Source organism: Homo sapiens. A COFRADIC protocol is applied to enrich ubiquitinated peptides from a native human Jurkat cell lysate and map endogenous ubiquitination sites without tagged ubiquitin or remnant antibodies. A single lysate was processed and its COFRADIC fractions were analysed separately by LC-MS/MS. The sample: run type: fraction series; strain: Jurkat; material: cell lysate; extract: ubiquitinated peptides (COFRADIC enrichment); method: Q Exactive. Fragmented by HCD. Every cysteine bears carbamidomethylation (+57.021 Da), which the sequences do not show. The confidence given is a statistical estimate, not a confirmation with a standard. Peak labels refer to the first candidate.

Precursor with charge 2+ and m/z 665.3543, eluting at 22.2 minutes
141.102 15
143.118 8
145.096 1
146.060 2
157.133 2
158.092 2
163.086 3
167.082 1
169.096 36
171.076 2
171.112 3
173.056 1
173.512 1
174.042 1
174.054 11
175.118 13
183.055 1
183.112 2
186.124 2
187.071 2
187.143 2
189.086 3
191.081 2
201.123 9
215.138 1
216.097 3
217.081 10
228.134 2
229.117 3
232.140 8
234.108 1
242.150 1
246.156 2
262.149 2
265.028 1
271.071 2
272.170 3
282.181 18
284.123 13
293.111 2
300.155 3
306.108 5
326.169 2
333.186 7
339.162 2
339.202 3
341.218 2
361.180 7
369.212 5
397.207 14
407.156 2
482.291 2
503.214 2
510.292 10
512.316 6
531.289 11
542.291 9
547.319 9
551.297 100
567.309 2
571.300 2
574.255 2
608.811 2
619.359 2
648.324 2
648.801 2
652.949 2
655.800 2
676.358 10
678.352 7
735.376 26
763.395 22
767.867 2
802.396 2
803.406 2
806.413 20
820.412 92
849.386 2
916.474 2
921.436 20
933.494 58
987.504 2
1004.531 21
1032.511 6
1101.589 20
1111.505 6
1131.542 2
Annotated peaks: internal PA-CO (141.102); internal LG-CO (143.118); y1-NH3 (158.092); internal PA (169.096); internal LG (171.112); y1 (175.118); internal TL-CO (187.143); internal SE-CO (189.086); a2 (201.123); internal TL (215.138); internal SE (217.081); b2 (229.117); internal ALG (242.150); y2 (262.149); internal PAL (282.181); internal DPA (284.123); b3 (326.169); y3 (333.186); internal PALG (339.202); a4 (369.212); b4 (397.207); b5 (510.292); y11-H2O^2+ (542.291); y5 (547.319); y11^2+ (551.297); b6 (567.309); y12^2+ (608.811); y6 (676.358); y7 (763.395); y8-H2O (802.396); y8-H2O isotope (803.406); y8 (820.412); y9-NH3 (916.474); y9 (933.494); y10-NH3 (987.504); y10 (1004.531); y11 (1101.589)
Candidate sequences:
1. LDPALGSETLASR, probability 99%
Mass error: +0.3 ppm
Matched intensity: 72%
Protein match: Small kinetochore-associated protein (KNSTRN, Q9Y448)
Location: 226-238
Protein's organism: Homo sapiens